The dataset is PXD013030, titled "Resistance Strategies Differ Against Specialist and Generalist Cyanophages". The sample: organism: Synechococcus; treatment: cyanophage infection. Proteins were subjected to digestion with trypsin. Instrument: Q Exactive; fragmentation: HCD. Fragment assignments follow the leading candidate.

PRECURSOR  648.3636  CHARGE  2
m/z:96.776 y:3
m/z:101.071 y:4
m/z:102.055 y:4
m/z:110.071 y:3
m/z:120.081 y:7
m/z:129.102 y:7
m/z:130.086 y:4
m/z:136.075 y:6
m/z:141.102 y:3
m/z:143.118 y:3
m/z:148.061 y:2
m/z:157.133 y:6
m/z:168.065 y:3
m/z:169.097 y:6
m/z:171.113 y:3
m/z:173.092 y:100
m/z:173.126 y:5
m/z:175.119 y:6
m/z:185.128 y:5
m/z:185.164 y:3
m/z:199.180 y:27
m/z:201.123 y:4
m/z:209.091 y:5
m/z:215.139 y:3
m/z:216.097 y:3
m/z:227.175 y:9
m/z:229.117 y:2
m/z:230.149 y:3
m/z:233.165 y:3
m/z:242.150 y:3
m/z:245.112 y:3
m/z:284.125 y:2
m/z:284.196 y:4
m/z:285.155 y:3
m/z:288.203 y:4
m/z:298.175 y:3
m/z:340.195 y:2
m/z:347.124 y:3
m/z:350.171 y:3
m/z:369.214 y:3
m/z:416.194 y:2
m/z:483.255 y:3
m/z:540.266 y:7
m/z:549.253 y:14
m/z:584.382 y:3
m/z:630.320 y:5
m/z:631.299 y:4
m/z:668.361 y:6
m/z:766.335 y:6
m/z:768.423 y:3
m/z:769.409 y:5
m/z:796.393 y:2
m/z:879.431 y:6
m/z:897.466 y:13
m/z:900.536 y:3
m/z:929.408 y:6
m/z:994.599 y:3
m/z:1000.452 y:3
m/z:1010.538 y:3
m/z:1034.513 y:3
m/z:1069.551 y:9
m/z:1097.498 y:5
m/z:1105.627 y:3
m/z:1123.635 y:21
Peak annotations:
y2+ +PG 173.092
y11+ 1069.551
b2+ +LI 227.175
b3+ +G 284.196
b6+ +ATK 584.382
b10+ 994.599
b11+ +E 1123.635
y3-H2O+ 284.125
b11-H2O+ 1105.627
a2+ 199.180
IG-CO internal 143.118
IG internal 171.113
TK internal 230.149
IGA internal 242.150
PLEAE internal 540.266
Imm-E 102.055
Possible identities:
* LIGATKPLEAEPG: low